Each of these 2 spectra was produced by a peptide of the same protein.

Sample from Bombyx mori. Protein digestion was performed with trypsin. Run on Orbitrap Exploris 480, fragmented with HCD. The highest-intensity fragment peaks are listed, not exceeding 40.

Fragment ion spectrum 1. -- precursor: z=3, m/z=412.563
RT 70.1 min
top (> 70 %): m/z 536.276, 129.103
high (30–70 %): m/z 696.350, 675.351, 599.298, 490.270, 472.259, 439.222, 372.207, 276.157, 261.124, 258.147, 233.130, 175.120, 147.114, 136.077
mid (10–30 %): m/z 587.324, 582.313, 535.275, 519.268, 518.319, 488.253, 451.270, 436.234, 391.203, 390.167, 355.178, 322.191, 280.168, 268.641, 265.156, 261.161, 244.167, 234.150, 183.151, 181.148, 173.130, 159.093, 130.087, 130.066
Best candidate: FDKVPLPYEK
Confidence in the match: 99%
Fragment ions: y4+ = 536.276 | y1-H2O+ = 129.103 | b4+ = 490.270 | int. PY-CO = 233.130 | y1+ = 147.114 | immonium Y = 136.077 | int. PY = 261.124 | y3+ = 439.222 | y2-H2O+ = 258.147 | y2+ = 276.157 | b4-H2O+ = 472.259 | y1-NH3+ = 130.087 | int. PYE = 390.167 | b5+ = 587.324 | y4++ = 268.641 | b3+ = 391.203

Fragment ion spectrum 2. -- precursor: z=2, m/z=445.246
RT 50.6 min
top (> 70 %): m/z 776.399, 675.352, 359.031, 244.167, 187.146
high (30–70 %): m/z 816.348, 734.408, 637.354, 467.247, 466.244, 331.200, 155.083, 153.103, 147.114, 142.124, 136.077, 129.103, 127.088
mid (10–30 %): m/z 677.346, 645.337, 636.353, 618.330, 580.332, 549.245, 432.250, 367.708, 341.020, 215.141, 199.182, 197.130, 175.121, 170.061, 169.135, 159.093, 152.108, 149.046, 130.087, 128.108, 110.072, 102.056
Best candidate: LTGWTSPK
Confidence in the match: 99%
Fragment ions: y6+ = 675.352 | y2+ = 244.167 | y7+ = 776.399 | a2+ = 187.146 | y1+ = 147.114 | y3+ = 331.200 | y1-H2O+ = 129.103 | b2+ = 215.141 | y4+ = 432.250 | y1-NH3+ = 130.087 | immonium W = 159.093 | y5+ = 618.330 | b2-H2O+ = 197.130

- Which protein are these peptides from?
  Aconitate hydratase, mitochondrial (A0A8R1WL36).

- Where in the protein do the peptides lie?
  FDKVPLPYEK (44-53), LTGWTSPK (244-251).

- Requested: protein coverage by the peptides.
  Covered residues: 18/788 (2%).